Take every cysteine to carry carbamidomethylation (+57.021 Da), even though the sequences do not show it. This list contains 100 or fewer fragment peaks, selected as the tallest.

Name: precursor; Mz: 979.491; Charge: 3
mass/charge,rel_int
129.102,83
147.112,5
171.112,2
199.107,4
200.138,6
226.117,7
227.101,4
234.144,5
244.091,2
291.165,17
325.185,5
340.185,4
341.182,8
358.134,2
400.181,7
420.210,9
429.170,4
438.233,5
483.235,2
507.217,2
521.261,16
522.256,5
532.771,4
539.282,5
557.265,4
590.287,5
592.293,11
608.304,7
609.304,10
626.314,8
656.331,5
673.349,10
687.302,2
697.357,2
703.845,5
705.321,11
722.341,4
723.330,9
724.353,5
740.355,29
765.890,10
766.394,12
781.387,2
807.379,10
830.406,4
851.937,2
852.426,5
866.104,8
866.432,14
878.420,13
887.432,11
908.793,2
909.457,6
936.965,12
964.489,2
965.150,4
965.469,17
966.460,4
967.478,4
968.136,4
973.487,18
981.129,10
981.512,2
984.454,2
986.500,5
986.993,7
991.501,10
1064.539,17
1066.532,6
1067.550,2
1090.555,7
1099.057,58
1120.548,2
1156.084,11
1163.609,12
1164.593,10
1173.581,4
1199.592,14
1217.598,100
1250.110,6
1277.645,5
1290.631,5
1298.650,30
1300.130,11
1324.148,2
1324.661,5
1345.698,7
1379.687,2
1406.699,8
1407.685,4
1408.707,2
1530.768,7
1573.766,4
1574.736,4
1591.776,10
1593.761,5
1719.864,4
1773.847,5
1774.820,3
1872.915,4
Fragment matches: y1 +K (147.112), y2 +S (234.144), y3 +G (291.165), y4 +E (420.210), y5 +T (521.261), y6 +A (592.293), y8 +SQ (807.379), y9 +A (878.420), y10 +L (991.501), y11 +E (1120.548), y12 +P (1217.598), y12(2+) (609.304), y13 +K (1345.698), y13(2+) (673.349), y16 +GGA (1530.768), y16(2+) (765.890), y17(2+) +E (830.406), y18 +N (1773.847), y18(2+) (887.432), y19 +V (1872.915), y19(2+) (936.965), y20(2+) +V (986.500), y22(2+) +PQ (1099.057), y23(2+) +N (1156.084), y24(2+) +S (1199.592), y25(2+) +T (1250.110), y26(2+) +P (1298.650), y26(3+) (866.104), y27(3+) +K (908.793), b3 +[Gln->pyro-Glu]-QTK (341.182), b4 +P (438.233), b5 +T (539.282), b6 +S (626.314), b7 +N (740.355), b9 +PQ (965.469), b9(2+) (483.235), b10 +V (1064.539), b10(2+) (532.771), b11 +V (1163.609), b12 +N (1277.645), b13 +E (1406.699), b13(2+) (703.845), b16 +GGA (1591.776), b17 +K (1719.864), b19(2+) +PE (973.487), y1-H2O (129.102), y22-NH3(2+) (1090.555), b5-NH3 (522.256), b6-H2O (608.304), b7-H2O (722.341), b7-NH3 (723.330), b16-H2O (1573.766), b16-NH3 (1574.736), b19-H2O(2+) (964.489), b23-NH3(2+) (1164.593), internal-PT-CO (171.112), internal-PT (199.107), internal-AK (200.138), internal-PQ (226.117), internal-PE (227.101), internal-NE (244.091), internal-PQV (325.185), internal-PEL (340.185), internal-NEGG (358.134), internal-PTSN (400.181), y16(2+)+i (766.394), y26(3+)+i (866.432), y20(2+)+i (986.993)
Best hit: [Gln->pyro-Glu]-QTKPTSNPQVVNEGGAKPELASQATEGSK
How sure: 0.99
PTMs: cyclisation to pyroglutamate on the N-terminus
Formula: C123H202N36O47
Source protein: THUMP domain-containing protein 1 (THUMPD1, Q9NXG2)
Neutral mass: 2935.451 Da

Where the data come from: This sample is of Homo sapiens origin. Fragmentation method: HCD.